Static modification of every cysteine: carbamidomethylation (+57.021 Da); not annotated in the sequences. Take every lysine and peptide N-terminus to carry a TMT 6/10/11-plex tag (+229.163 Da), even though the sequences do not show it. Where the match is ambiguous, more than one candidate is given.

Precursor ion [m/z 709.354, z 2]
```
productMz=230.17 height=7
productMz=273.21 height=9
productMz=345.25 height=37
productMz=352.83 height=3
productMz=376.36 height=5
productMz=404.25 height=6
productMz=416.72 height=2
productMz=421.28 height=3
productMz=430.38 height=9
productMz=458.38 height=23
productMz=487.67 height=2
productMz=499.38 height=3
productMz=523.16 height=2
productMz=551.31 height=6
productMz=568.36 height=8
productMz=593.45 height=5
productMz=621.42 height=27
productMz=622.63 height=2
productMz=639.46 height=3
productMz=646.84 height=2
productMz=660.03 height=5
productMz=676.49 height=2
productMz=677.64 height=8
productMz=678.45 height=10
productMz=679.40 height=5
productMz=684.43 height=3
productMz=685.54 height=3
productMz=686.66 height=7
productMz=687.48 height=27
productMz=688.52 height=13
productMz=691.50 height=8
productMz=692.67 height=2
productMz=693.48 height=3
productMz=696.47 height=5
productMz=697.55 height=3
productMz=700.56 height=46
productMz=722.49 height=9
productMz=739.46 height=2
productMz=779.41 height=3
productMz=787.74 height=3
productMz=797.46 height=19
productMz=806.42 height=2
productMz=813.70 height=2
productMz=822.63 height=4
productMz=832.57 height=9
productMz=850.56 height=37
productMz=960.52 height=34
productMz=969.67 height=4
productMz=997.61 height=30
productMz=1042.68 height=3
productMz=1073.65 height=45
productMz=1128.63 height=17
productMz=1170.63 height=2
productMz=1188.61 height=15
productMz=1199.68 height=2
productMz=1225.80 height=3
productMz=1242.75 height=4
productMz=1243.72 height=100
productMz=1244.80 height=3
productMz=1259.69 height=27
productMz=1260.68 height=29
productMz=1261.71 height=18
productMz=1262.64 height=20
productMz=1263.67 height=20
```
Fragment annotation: y3 +MDR = 421.28, y4 +F = 568.36, y5 +Q = 696.47, y6 +T = 797.46, y7 +Y = 960.52, y8 +L = 1073.65, b1 +D = 345.25, b2 +L = 458.38, b3 +Y = 621.42, b4 +T = 722.49, b5 +Q = 850.56, b6 +F = 997.61, b7 +M = 1128.63, b8 +D = 1243.72, y2-NH3 = 273.21, y3-NH3 = 404.25, y4-NH3 = 551.31, y5-H2O = 678.45, y6-H2O = 779.41, b5-H2O = 832.57, b8-H2O = 1225.80, a2 = 430.38, a3 = 593.45, a5 = 822.63, a6 = 969.67, prec-H2O++ = 700.56, y5 iso1 = 697.55, b8 iso1 = 1244.80
Proposed peptides:
#1 DLYTQFMDR (firm, 99%)
Mods: only the fixed ones | Calculated monoisotopic mass: 1416.6910 Da | Backbone bonds with an ion: 8 of 8 | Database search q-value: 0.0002 | Protein's organism: Homo sapiens

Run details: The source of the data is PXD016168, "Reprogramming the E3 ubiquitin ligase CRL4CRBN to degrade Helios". Source organism: Homo sapiens. Experimental condition: run type: fraction series; strain: Jurkat; material: cells; health: T-cell acute lymphoblastic leukemia cell line; time: 4 hours; tmt channels: vehicle (DMSO) x3, ALV1 1 µM, ALV2 1 µM; fraction: 20. Digestion: trypsin. MS instrument: Orbitrap Fusion Lumos | fragmentation: CID. MS2 resolution: low (0.5 m/z tolerance).